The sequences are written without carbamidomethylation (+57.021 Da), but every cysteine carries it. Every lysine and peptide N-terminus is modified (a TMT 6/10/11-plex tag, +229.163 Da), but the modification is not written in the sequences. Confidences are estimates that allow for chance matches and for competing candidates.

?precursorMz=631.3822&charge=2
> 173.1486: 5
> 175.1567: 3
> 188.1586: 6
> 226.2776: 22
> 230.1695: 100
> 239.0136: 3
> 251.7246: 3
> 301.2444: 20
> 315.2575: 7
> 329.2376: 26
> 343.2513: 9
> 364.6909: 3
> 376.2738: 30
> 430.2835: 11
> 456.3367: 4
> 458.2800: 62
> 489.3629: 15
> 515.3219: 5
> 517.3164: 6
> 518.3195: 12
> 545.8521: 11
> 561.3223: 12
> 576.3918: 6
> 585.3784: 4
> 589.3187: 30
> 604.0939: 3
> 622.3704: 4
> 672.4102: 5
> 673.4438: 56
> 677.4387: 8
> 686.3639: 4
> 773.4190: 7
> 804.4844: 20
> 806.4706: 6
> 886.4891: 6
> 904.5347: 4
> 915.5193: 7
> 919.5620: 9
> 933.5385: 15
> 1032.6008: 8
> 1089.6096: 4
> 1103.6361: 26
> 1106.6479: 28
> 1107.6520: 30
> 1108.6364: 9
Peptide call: VEMPSLK (secure, 99%)
Mods: only the fixed ones | Monoisotopic mass: 1260.7517 Da | Precursor mass error: -1.5 ppm | Matched intensity: 64% | Bond coverage: 6 of 6 | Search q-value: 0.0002 | Source protein: Protein AHNAK2 (AHNAK2, Q8IVF2) | Organism: Homo sapiens | Order not fixed by the main ion series: none
Assignments: y1 +K at 376.2738; y2 +L at 489.3629; y3 +S at 576.3918; y4 +P at 673.4438; y5 +M at 804.4844; y6 +E at 933.5385; b1 +V at 329.2376; b2 +E at 458.2800; b3 +M at 589.3187; b4 +P at 686.3639; b5 +S at 773.4190; b6 +L at 886.4891; y6-H2O at 915.5193; a1 at 301.2444; a2 at 430.2835; a3 at 561.3223; p-H2O^2 at 622.3704; tag ion at 230.1695

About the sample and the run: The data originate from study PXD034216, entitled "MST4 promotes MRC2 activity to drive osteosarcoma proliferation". This one is from Homo sapiens. The proteins underwent trypsin digestion. Data were collected with HCD fragmentation on Orbitrap Fusion.